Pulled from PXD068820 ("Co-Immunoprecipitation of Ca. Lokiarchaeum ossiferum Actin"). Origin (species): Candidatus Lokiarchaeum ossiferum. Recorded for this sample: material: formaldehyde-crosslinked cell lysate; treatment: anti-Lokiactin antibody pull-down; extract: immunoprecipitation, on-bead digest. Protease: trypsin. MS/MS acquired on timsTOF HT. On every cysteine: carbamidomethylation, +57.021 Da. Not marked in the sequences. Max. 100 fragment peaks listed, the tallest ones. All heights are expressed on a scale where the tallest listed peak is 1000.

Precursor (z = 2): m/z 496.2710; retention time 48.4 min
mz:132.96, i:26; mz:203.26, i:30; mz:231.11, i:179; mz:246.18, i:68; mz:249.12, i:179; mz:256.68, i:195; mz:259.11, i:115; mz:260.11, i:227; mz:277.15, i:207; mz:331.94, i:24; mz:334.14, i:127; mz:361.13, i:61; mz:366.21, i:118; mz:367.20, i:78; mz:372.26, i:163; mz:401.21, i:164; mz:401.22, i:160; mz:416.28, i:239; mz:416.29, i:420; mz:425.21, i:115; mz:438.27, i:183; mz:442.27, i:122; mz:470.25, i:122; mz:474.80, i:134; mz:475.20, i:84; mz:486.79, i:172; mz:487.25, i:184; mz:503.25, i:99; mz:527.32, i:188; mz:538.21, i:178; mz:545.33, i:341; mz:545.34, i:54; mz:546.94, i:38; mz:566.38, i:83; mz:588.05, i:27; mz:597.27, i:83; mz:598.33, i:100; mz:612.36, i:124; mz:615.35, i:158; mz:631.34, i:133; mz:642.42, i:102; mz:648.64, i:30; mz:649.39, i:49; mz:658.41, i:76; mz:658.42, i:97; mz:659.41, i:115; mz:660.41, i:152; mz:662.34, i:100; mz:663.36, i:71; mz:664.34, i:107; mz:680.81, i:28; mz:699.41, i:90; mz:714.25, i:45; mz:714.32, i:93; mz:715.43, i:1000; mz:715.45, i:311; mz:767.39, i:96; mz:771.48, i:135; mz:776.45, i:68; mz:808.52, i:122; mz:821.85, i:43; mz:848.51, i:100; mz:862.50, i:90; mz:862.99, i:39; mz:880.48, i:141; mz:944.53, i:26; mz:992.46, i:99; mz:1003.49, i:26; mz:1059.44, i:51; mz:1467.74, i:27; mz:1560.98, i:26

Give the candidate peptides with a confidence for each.
EFGLEGLVK
Match probability: 90%
Other contenders: none

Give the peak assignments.
246.18: y2
416.29: y4
545.33: y5
658.42: y6
715.43: y7
862.50: y8
334.14: b3
527.32: y5-18
259.11: b2-18
249.12: a2

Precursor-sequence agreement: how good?
The theoretical value, m/z 496.2766, yields a relative error of -11.2 ppm.

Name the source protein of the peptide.
VOC domain-containing protein (NEF87_000324, A0ABY6HNG9), residues 54 to 62.